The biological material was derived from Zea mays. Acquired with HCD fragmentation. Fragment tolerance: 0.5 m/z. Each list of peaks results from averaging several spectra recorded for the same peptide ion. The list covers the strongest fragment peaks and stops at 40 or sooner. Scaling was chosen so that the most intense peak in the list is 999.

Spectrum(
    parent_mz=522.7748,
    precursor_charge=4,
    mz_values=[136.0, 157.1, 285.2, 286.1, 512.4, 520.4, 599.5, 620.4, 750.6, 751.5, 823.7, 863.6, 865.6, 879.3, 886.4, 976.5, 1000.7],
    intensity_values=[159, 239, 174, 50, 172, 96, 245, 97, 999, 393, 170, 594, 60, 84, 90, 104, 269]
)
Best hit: IAEESHHFHHLVSYLIR
How sure: high, 90%
Elemental formula: C96H142N28O25 | Calculated monoisotopic mass: 2087.0701 Da | Matched intensity: 79% | Backbone bonds with an ion: 5 of 16 | Stretches of unproven order: I1-E4, H6-H9, V12-R17
Annotation: {"immonium Y": 136.0, "a2 or y1-H2O": 157.1, "b5-H2O": 512.4, "y12^3+": 520.4, "y6": 750.6, "y6 M+1": 751.5, "y13^2+": 823.7, "y7": 863.6, "y14-H2O^2+": 879.3, "y8": 1000.7}